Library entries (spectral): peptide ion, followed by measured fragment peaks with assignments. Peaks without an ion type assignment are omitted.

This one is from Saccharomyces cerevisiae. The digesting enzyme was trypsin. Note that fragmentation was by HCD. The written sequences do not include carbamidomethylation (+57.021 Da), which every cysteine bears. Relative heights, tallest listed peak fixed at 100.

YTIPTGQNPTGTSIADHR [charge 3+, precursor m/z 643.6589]
'136.077','19' [immonium Y]
'175.120','17' [y1]
'237.126','30' [a2]
'247.112','100' [b2-H2O]
'265.121','29' [b2]
'312.181','54' [y2]
'360.199','22' [b3-H2O]
'384.192','12' [internal-PTGQ]
'498.241','22' [y4]
'611.328','9' [y5]
'677.334','8' [y13 2+]
'698.365','10' [y6]
'767.379','11' [y15-H2O 2+]
'767.876','13' [y15-NH3 2+]
'776.389','71' [y15 2+]
'856.435','19' [y8]
'957.484','8' [y9]
'1054.535','36' [y10]
Estimated confidence: 0.99